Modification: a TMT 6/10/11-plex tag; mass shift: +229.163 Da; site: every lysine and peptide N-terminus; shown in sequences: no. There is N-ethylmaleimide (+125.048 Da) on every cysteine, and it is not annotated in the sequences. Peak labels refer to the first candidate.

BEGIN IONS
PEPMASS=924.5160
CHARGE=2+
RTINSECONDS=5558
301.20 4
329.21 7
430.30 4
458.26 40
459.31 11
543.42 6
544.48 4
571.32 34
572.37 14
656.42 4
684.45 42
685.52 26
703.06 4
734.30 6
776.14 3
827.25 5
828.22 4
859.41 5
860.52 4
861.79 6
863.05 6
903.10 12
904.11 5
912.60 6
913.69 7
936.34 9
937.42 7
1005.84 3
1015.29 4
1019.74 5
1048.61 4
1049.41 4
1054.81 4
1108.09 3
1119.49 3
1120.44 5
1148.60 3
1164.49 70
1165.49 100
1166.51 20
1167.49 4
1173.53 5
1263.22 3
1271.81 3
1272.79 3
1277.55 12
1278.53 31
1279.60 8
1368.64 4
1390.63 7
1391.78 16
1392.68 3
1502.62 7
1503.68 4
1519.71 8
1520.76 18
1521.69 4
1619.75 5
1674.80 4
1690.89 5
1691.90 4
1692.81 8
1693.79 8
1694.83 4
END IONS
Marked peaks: 936.34 = y8, 1164.49 = y10 +PM, 1277.55 = y11 +L, 1390.63 = y12 +I, 1519.71 = y13 +E, 329.21 = b1 +V, 458.26 = b2 +E, 571.32 = b3 +I, 684.45 = b4 +L, 912.60 = b6 +PM, 1271.81 = b9 +PYV, 1049.41 = y9-H2O, 1502.62 = y13-NH3, 301.20 = a1, 430.30 = a2, 543.42 = a3, 656.42 = a4, 459.31 = b2 isotope, 572.37 = b3 isotope, 1272.79 = b9 isotope, 1503.68 = y13-NH3 isotope
Candidates, best first: {"VEILPMPYVTEATR": "90%"}
Monoisotopic mass: 1847.0066 Da
Error: +5.9 ppm
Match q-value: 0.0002
Neutral mass: 1847.017 Da

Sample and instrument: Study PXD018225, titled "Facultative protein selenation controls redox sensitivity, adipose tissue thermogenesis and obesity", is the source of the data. The sample originates from Mus musculus. Proteolysis was carried out with trypsin. The mass spectrometer used was LTQ Orbitrap Velos, with CID as the fragmentation method. Fragments were measured at unit resolution, so match them within 0.5 m/z.